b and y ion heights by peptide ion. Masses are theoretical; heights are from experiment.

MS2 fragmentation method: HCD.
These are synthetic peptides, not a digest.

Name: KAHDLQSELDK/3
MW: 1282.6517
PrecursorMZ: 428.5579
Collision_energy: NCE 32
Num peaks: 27
147.113 52 y1
169.103 4 b3 2+
200.139 4 b2
226.616 28 b4 2+
262.140 83 y2
283.158 27 b5 2+
296.153 2 y5 2+
337.198 15 b3
347.188 9 b6 2+
360.182 2 y6 2+
375.224 59 y3
390.704 5 b7 2+
452.225 70 b4
455.225 6 b8 2+
504.266 22 y4
511.767 1 b9 2+
542.767 5 y9 2+
565.309 20 b5
569.280 2 b10 2+
578.286 4 y10 2+
591.298 100 y5
693.368 4 b6
719.357 19 y6
780.400 2 b7
832.441 4 y7
909.442 5 b8
947.468 4 y8

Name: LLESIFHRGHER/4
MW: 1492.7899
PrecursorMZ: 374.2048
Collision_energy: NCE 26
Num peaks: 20
175.119 6 y1
221.114 1 y3 2+
227.175 7 b2
264.472 2 y6 3+
304.162 1 y2
313.495 7 y7 3+
327.675 8 y5 2+
351.190 3 y8 3+
356.218 1 b3
380.200 7 y9 3+
396.205 29 y6 2+
423.215 7 y10 3+
441.220 2 y3
443.250 1 b4
460.909 14 y11 3+
469.739 53 y7 2+
498.242 4 y4
526.281 21 y8 2+
569.797 100 y9 2+
634.318 45 y10 2+

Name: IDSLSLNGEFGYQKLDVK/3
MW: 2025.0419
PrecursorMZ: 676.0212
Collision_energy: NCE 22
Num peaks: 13
147.113 6 y1
229.118 23 b2
246.181 10 y2
316.150 9 b3
429.234 6 b4
642.335 2 y11 2+
699.357 16 y12 2+
755.899 18 y13 2+
799.415 76 y14 2+
855.957 13 y15 2+
890.941 6 b16 2+
899.473 100 y16 2+
956.986 50 y17 2+

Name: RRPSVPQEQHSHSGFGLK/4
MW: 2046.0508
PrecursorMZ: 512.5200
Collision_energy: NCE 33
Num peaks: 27
147.113 47 y1
159.113 7 y3 2+
260.197 13 y2
317.218 6 y3
373.203 12 y7 2+
405.883 9 b10 3+
411.241 9 b7 2+
416.719 13 y8 2+
434.894 13 b11 3+
475.762 36 b8 2+
480.580 9 b12 3+
509.591 13 b13 3+
521.308 9 y5
528.598 19 b14 3+
539.791 54 b9 2+
577.620 9 b15 3+
596.628 100 b16 3+
608.321 51 b10 2+
608.340 51 y6
634.322 11 b17 3+
651.837 18 b11 2+
720.366 7 b12 2+
726.355 11 y13 2+
745.399 23 y7
832.431 24 y8
894.438 17 b16 2+
969.490 7 y9

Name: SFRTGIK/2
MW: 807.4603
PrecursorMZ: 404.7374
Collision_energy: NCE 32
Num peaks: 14
147.113 94 y1
235.108 7 b2
260.197 7 y2
275.143 5 b5 2+
287.687 1 y5 2+
317.218 4 y3
361.221 8 y6 2+
391.209 14 b3
418.266 8 y4
492.257 5 b4
549.278 100 b5
574.367 20 y5
662.362 99 b6
721.436 7 y6

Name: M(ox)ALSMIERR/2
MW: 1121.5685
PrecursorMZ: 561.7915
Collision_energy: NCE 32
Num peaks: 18
175.119 100 y1
219.080 27 b2
331.220 92 y2
332.164 17 b3
352.697 3 y5 2+
396.213 8 y6 2+
419.196 4 b4
452.755 14 y7 2+
460.263 8 y3
488.274 15 y8 2+
550.236 6 b5
573.347 9 y4
663.320 4 b6
704.387 5 y5
791.419 20 y6
792.363 3 b7
904.503 10 y7
948.464 10 b8